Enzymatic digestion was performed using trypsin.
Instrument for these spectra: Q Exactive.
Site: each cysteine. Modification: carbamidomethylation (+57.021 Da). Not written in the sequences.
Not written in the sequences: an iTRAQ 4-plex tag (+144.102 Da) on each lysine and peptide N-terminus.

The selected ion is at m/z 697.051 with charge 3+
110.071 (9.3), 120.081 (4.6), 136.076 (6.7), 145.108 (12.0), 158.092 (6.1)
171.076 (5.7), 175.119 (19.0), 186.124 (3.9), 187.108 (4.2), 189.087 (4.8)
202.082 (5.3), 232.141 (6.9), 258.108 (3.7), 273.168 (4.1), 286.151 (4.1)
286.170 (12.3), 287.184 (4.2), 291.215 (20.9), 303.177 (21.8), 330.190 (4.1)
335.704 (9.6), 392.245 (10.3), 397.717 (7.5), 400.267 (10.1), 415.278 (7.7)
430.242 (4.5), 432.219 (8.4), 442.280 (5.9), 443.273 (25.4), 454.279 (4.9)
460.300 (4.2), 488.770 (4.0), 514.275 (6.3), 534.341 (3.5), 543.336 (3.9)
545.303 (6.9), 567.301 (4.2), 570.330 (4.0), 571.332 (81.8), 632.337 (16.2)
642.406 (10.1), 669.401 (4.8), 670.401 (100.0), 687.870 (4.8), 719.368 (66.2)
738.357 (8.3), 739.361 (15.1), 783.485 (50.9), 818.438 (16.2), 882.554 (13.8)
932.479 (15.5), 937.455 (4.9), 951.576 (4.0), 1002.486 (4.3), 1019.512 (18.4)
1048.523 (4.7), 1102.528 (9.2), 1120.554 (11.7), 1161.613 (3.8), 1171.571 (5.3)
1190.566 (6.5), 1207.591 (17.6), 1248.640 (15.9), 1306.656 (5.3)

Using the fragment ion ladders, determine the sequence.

Precursor at m/z 697.051 and 3+, hence neutral mass 2088.131 Da.

The y series goes from the C-terminus, and its starting value is water plus a proton (19.018):
y1 175.119: +156.101 = R
y(n) 303.177: +128.058 = a gap that fits Q, or A + G (order open)
y(n) 432.219: +129.042 = E
y(n) 545.303: +113.084 = L/I
y(n) 632.337: +87.034 = S
y(n) 719.368: +87.031 = S
y(n) 818.438: +99.070 = V
y(n) 932.479: +114.041 = N
y(n) 1019.512: +87.033 = S
y(n) 1120.554: +101.042 = T
y(n) 1207.591: +87.037 = S
y(n) 1306.656: +99.065 = V
Beyond the last y ion, up to the whole peptide (MH+): 782.48 = a gap of unknown composition

Here is the b series, read from the N-terminus and starting from a proton (1.007):
b1 273.168: +272.161 = Q with the terminal +144.10
b2 330.190: +57.022 = G
b3 443.273: +113.083 = L/I
b4 571.332: +128.059 = Q
b5 670.401: +99.069 = V
b6 783.485: +113.084 = L/I
b7 882.554: +99.069 = V

Result: QGLQVLVSTSNVSSLE<128.058>R, incomplete where a mass is shown. L = Leu or Ile.

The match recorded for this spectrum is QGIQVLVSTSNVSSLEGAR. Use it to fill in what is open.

GA accounts for the 128.058 gap (calc. 128.059).
Calculated mass 2088.130 Da; observed 2088.131 Da.

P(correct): 0.99
Ion assignments: 670.401 b5 | 571.332 b4 | 719.368 y7 | 783.485 b6 | 443.273 b3 | 303.177 y3 | 175.119 y1 | 1019.512 y10 | 1207.591 y12 | 632.337 y6 | 818.438 y8 | 932.479 y9 | 882.554 b7 | 145.108 whole tag | 1120.554 y11 | 642.406 a5 | 432.219 y4 | 415.278 a3 | 545.303 y5 | 1190.566 y12-NH3 | 158.092 y1-NH3 | 171.076 int(ST-H2O) | 202.082 int(SN) | 1306.656 y13 | 189.087 int(ST) | 1002.486 y10-NH3 | 187.108 int(VS) | 286.151 y3-NH3 | 330.190 b2 | 273.168 b1 | 951.576 b8-H2O | 543.336 a4 | 258.108 int(EGA)